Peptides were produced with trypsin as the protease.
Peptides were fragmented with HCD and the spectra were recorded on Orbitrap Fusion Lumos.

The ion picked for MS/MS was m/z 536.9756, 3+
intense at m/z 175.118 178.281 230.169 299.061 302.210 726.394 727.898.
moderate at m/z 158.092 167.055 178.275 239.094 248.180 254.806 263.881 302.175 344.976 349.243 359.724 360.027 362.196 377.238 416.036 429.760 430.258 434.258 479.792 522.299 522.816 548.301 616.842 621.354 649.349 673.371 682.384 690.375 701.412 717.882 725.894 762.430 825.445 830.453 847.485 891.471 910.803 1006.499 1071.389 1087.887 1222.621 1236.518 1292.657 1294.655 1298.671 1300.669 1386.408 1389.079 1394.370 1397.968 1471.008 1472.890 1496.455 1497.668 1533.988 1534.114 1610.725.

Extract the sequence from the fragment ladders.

Converting the precursor at m/z 536.9756 (3+) to neutral mass gives 1607.905 Da.

We read the b series from the N-terminus, starting from a proton (1.007):
b1 377.238: +376.231 = F with the terminal +229.16
b2 434.258: +57.020 = G
b3 548.301: +114.043 = N
b4 649.349: +101.048 = T
b5 762.430: +113.081 = L/I
b6 891.471: +129.041 = E
b7 1006.499: +115.028 = D
Last b -> MH+ - H2O (whole peptide): 584.40 = a gap of unknown composition

So far the sequence reads [TMT6plex]-FGNTLED<584.40>, with masses in place of the unread parts. Each L may be isoleucine.

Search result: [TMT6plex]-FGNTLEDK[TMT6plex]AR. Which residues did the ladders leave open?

The gap of 584.40 is K[TMT6plex]AR, calculated 584.396.
Peptide mass: 1607.904 Da (calculated).

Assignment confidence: secure, 99%
Fragment ions: 230.17 (tag ion) | 302.21 (y3(2+)) | 175.12 (y1) | 649.35 (b4) | 616.84 (y9(2+)) | 1006.50 (b7) | 548.30 (b3) | 682.38 (b8(2+)) | 762.43 (b5) | 359.72 (y4(2+)) | 434.26 (b2) | 522.30 (y7-H2O(2+)) | 621.35 (a4) | 377.24 (b1) | 701.41 (y4-NH3) | 349.24 (a1) | 847.49 (y5) | 830.45 (y5-NH3) | 673.37 (b8-H2O(2+)) | 891.47 (b6) | 158.09 (y1-NH3)